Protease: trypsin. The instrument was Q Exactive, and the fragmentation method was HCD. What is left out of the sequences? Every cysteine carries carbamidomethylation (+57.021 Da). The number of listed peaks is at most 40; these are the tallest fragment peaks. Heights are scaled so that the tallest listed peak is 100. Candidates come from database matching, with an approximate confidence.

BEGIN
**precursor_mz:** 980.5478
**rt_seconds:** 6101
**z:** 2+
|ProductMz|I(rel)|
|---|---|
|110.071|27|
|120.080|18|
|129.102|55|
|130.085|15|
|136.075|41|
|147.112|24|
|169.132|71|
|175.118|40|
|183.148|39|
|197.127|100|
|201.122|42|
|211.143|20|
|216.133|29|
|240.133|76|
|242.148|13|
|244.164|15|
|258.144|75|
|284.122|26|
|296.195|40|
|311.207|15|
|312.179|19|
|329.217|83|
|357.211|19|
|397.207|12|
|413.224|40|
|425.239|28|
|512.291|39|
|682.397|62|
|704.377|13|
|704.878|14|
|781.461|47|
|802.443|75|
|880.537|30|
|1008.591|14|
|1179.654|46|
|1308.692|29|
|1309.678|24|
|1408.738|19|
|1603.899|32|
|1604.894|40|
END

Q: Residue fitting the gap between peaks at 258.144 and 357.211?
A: Difference 99.067, in line with valine (V) (residue mass 99.068).

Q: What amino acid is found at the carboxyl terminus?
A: R, that is, arginine.

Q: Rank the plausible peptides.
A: ISGVPVVEGNQVVGIVTHR - confident, 99%

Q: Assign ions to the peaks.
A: {"197.127": "int(VP)", "329.217": "a4", "240.133": "b3-H2O", "258.144": "b3", "802.443": "y15^2", "169.132": "int(VP-CO)", "682.397": "y6", "1179.654": "b12", "201.122": "b2", "1604.894": "y15 13C", "413.224": "y3", "296.195": "int(VPV)", "175.118": "y1", "512.291": "y4", "1603.899": "y15", "880.537": "y8", "1308.692": "y12", "425.239": "int(PVVE)", "110.071": "imm H", "312.179": "y2", "357.211": "b4", "704.878": "y13^2 13C", "1008.591": "y9", "704.377": "y13^2"}